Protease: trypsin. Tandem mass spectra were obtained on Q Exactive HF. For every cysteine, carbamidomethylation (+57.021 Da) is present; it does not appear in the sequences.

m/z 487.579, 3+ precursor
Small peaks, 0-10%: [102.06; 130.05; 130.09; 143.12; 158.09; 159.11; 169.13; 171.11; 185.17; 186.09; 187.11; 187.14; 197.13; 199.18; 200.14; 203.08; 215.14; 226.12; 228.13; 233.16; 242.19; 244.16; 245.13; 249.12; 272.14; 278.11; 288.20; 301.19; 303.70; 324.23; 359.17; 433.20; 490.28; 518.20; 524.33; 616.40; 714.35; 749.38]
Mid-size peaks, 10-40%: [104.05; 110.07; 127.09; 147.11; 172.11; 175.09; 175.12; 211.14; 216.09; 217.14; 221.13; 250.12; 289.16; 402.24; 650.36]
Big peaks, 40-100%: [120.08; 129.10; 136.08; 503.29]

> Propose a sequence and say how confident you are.
MINYTSTFTLNR
Confidence: secure
Not ruled out: -

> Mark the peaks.
120.08 Imm-F | 503.29 y4 | 136.08 Imm-Y | 217.14 a2 | 175.12 y1 | 402.24 y3 | 650.36 y5 | 250.12 int(NY-CO) | 221.13 int(TF-CO) | 104.05 Imm-M | 289.16 y2 | 197.13 int(TL-H2O) | 215.14 int(TL) | 359.17 b3 | 187.14 int(TL-CO) | 278.11 int(NY) | 249.12 int(TF) | 228.13 int(IN) | 245.13 b2 | 272.14 y2-NH3 | 158.09 y1-NH3 | 200.14 int(IN-CO)

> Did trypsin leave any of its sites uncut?
Missed cleavages: none.

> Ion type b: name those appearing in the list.
b2 and b3.